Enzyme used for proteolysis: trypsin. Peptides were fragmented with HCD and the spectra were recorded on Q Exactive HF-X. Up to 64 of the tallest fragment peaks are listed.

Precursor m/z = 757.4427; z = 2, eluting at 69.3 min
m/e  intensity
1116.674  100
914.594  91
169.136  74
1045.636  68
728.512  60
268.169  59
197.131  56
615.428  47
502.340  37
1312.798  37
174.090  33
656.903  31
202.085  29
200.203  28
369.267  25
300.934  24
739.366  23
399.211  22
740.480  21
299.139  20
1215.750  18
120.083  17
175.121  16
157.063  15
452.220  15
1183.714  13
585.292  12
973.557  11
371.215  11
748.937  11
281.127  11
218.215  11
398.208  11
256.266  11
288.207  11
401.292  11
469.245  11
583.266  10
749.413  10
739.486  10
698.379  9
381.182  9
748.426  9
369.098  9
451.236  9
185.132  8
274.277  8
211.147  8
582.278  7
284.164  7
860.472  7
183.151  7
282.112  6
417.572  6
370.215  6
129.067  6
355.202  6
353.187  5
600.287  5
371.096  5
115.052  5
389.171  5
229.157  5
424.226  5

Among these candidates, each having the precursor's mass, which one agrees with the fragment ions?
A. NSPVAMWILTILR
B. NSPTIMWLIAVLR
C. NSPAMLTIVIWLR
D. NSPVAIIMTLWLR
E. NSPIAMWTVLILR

Answer: A
Matched fragment ions of the b and y series: 17 for A, 7 for B, 7 for C, 11 for D and 8 for E.

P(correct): 0.99
Assigned peaks:
mz,ion
169.136,internal PV-CO
174.090,a2
175.121,y1
197.131,internal PV
202.085,b2
268.169,internal PVA
281.127,b3-H2O
282.112,b3-NH3
284.164,internal SPV
288.207,y2
299.139,b3
355.202,internal SPVA
370.215,a4
381.182,b4-NH3
389.171,internal AMW
398.208,b4
399.211,internal PVAM
401.292,y3
451.236,b5-H2O
452.220,b5-NH3
469.245,b5
502.340,y4
582.278,b6-H2O
583.266,b6-NH3
585.292,internal PVAMW
600.287,b6
615.428,y5
656.903,y11 2+
698.379,internal PVAMWI
728.512,y6
914.594,y7
1045.636,y8
1116.674,y9
1215.750,y10
1312.798,y11